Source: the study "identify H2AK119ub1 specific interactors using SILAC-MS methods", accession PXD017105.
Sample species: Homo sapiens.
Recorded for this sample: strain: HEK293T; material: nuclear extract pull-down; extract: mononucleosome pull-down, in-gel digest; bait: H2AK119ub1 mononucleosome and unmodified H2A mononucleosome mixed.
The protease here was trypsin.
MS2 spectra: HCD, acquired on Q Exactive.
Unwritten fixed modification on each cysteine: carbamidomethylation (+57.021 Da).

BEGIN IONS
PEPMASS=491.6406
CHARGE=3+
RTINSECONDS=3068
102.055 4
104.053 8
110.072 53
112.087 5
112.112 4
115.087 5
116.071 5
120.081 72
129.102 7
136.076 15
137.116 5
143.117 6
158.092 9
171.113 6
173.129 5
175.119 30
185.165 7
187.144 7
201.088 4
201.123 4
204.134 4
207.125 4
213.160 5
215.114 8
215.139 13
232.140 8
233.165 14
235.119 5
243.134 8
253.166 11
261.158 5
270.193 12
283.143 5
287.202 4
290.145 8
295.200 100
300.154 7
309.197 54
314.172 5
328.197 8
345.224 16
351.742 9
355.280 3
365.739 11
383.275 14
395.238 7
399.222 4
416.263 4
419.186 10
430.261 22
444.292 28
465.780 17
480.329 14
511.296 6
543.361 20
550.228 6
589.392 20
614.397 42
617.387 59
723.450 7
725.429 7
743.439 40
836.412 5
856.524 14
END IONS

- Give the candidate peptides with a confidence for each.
  IRLPHLEAVVIGR
Assignment confidence: confident
Close rivals: n/a

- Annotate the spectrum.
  [(102.055, "imm. E"), (110.072, "imm. H"), (112.087, "imm. R-NH3"), (143.117, "internal AV-CO"), (158.092, "y1-NH3+"), (171.113, "internal AV"), (175.119, "y1+"), (185.165, "internal VI-CO"), (201.088, "internal EA"), (207.125, "internal PH-CO"), (213.160, "internal VI"), (215.114, "y2-NH3+"), (215.139, "internal LE-CO"), (232.140, "y2+"), (235.119, "internal PH"), (243.134, "internal LE"), (253.166, "b2-NH3+"), (270.193, "b2+"), (300.154, "internal EAV"), (309.197, "b5++"), (314.172, "internal LEA"), (328.197, "y3-NH3+"), (345.224, "y3+"), (355.280, "a3+"), (365.739, "b6++"), (383.275, "b3+"), (399.222, "internal EAVV"), (430.261, "b7++"), (444.292, "y4+"), (465.780, "b8++"), (480.329, "b4+"), (543.361, "y5+"), (589.392, "a5+"), (614.397, "y6+"), (617.387, "b5+"), (725.429, "y7-H2O+"), (743.439, "y7+"), (856.524, "y8+")]

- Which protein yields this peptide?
  Aprataxin (APTX, Q7Z2E3), residues 31 to 43.

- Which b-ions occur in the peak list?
  b2, b3, b4, b5, b6, b7 and b8.

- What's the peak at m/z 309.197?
  Peak m/z 309.197 -> b5++: the first 5 residues (IRLPH), charge 2+.